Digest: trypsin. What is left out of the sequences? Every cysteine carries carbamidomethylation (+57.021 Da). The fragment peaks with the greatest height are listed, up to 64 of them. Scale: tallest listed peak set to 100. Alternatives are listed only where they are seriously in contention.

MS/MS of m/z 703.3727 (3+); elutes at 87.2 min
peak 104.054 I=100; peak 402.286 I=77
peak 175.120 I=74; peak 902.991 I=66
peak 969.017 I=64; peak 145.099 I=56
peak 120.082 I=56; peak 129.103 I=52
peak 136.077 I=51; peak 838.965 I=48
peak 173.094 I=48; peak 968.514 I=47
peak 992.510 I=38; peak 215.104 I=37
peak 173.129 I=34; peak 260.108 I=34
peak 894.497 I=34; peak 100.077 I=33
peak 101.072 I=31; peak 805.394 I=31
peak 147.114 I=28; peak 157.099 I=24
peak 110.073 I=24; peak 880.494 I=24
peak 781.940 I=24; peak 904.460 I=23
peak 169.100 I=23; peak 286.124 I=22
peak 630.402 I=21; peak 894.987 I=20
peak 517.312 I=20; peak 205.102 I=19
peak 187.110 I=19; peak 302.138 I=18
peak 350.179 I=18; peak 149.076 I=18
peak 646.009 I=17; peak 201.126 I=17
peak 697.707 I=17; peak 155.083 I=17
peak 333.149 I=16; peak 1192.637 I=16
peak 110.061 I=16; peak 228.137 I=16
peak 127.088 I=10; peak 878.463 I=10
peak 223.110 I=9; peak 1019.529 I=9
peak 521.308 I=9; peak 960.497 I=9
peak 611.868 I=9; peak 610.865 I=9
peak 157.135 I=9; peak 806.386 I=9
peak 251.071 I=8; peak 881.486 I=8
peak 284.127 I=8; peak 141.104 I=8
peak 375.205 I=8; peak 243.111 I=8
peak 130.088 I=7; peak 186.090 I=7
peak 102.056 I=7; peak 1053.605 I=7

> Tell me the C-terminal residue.
Arginine, R.

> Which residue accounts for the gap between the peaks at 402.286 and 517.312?
The peaks are 115.026 apart, matching aspartate (D) with residue mass 115.027.

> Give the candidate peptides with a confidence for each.
ATMQNLNDRLASYLDKVR, high

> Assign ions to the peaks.
175.120 [y1] | 402.286 [y3] | 517.312 [y4] | 630.402 [y5] | 880.494 [y7] | 610.865 [y10^2] | 781.940 [y13^2] | 838.965 [y14^2] | 902.991 [y15^2] | 968.514 [y16^2] | 646.009 [y16^3] | 173.094 [b2] | 155.083 [b2-H2O] | 286.124 [b3-H2O] | 145.099 [a2] | 228.137 [int. NL] | 243.111 [int. QN] | 260.108 [int. MQ] | 101.072 [imm. Q] | 104.054 [imm. M] | 136.077 [imm. Y] | 969.017 [y16^2+i]